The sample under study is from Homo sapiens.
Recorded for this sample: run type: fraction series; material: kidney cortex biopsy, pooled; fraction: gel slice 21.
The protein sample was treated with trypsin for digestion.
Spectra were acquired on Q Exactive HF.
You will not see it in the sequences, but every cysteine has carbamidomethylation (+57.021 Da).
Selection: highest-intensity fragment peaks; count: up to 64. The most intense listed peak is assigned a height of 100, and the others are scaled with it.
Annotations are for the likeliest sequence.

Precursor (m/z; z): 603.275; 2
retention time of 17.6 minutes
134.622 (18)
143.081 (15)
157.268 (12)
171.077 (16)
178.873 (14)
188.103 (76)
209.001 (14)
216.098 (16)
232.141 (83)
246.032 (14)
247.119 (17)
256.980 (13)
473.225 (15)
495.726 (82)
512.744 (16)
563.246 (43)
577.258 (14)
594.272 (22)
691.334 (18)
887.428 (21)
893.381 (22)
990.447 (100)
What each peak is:
* 188.103 = a2
* 216.098 = b2
* 232.141 = y2
* 495.726 = y9++
* 563.246 = y5
* 594.272 = prec-H2O++
* 691.334 = y6
* 990.447 = y9
Best candidate: NTPSDKSEDGR [firm]
Formula: C46H76N16O22 | Theoretical neutral mass: 1204.5320 Da | Backbone bonds with an ion: 4 of 10 | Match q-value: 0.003 | Protein: Transmembrane protein 70, mitochondrial (TMEM70, Q9BUB7) | Location: 83-93 | Measured neutral mass: 1204.535 Da | Order not shown by the fragments: N1-T2, P3-D5, S7-D9, G10-R11